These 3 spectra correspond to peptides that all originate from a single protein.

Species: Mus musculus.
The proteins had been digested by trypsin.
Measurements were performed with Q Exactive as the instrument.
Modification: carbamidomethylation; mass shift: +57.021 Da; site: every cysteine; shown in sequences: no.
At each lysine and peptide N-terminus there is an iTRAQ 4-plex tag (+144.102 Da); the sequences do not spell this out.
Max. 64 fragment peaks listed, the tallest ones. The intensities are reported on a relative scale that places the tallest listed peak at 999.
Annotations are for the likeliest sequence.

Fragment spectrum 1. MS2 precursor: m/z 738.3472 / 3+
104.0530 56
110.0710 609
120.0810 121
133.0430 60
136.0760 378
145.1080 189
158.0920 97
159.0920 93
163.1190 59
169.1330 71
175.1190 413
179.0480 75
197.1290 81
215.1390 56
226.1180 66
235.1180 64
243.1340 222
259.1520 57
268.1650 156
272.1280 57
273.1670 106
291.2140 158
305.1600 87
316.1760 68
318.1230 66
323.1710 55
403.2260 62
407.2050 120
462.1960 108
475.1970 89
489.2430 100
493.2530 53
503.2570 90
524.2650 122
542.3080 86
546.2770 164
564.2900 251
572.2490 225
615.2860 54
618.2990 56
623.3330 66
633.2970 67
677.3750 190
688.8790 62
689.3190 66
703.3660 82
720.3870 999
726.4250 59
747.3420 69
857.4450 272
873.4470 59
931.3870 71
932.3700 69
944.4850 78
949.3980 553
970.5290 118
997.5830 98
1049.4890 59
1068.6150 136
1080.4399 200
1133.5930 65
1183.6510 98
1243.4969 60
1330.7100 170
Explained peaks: 175.1190: y1 +R | 524.2650: y4 +AMF | 623.3330: y5 +V | 720.3870: y6 +P | 857.4450: y7 +H | 970.5290: y8 +L | 1133.5930: y9 +Y | 273.1670: b1 +Q | 489.2430: b3 +SE | 633.2970: b5 +GS | 747.3420: b6 +N | 949.3980: b8 +SD | 1080.4399: b9 +M | 1243.4969: b10 +Y | 158.0920: y1-NH3 | 305.1600: y2-NH3 | 703.3660: y6-NH3 | 615.2860: b5-H2O | 931.3870: b8-H2O | 932.3700: b8-NH3 | 169.1330: int PV-CO | 197.1290: int PV | 235.1180: int HP | 268.1650: int PVA | 546.2770: int PVAMF | 104.0530: M immonium | 110.0710: H immonium | 120.0810: F immonium | 136.0760: Y immonium | 145.1080: tag ion
Best hit: QSEGSNSDMYLHPVAMFR (prob. 0.99)

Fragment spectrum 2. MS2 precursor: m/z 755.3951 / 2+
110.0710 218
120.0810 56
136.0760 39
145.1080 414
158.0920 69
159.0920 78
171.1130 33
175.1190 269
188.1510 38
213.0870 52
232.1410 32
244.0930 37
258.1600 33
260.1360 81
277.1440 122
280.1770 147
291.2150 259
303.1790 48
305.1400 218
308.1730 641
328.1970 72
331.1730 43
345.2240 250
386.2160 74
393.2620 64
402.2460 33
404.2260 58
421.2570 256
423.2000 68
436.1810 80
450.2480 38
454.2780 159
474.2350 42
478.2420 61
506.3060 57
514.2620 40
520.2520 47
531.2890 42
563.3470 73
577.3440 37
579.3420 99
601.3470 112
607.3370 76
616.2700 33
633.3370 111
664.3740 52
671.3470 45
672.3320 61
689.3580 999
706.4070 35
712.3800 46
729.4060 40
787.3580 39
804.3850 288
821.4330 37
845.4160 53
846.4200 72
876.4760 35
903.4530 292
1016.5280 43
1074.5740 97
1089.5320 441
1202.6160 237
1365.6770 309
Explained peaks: 175.1190: y1 +R | 345.2240: y3 +GL | 531.2890: y5 +GE | 689.3580: y7 +GT | 804.3850: y8 +D | 903.4530: y9 +V | 1089.5320: y10 +W | 1202.6160: y11 +I | 308.1730: b1 +Y | 421.2570: b2 +I | 607.3370: b3 +W | 706.4070: b4 +V | 821.4330: b5 +D | 158.0920: y1-NH3 | 328.1970: y3-NH3 | 514.2620: y5-NH3 | 671.3470: y7-H2O | 672.3320: y7-NH3 | 787.3580: y8-NH3 | 280.1770: a1 | 393.2620: a2 | 579.3420: a3 | 171.1130: int GL | 244.0930: int GEG | 136.0760: Y immonium | 159.0920: W immonium | 145.1080: tag ion
Best hit: YIWVDGTGEGLR (prob. 0.99)

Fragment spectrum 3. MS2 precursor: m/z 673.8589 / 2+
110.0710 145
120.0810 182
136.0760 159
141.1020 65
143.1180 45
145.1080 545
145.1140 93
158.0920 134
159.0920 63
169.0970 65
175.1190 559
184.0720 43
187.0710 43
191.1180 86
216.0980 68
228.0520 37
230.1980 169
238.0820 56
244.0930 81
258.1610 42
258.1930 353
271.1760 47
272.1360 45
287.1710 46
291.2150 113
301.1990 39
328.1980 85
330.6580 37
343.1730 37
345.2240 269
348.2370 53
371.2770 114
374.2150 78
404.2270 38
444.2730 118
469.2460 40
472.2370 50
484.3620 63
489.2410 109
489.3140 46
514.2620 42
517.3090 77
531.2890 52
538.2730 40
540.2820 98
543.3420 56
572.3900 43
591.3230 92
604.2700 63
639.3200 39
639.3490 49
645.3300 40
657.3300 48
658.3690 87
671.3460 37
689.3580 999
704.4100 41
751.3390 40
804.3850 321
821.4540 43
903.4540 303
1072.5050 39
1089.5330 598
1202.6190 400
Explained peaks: 175.1190: y1 +R | 345.2240: y3 +GL | 531.2890: y5 +GE | 689.3580: y7 +GT | 804.3850: y8 +D | 903.4540: y9 +V | 1089.5330: y10 +W | 258.1930: b1 +I | 444.2730: b2 +W | 543.3420: b3 +V | 658.3690: b4 +D | 158.0920: y1-NH3 | 271.1760: y2-NH3 | 328.1980: y3-NH3 | 514.2620: y5-NH3 | 671.3460: y7-H2O | 1072.5050: y10-NH3 | 230.1980: a1 | 187.0710: int GE | 216.0980: int GTG | 244.0930: int GEG | 159.0920: W immonium | 145.1080: tag ion
Best hit: IWVDGTGEGLR (prob. 0.99)

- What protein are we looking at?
  Glutamine synthetase (Glul, P15105).

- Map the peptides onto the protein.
  YIWVDGTGEGLR (30-41), IWVDGTGEGLR (31-41), QSEGSNSDMYLHPVAMFR (69-86).

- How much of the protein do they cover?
  8% of the protein: 30 of 373 residues.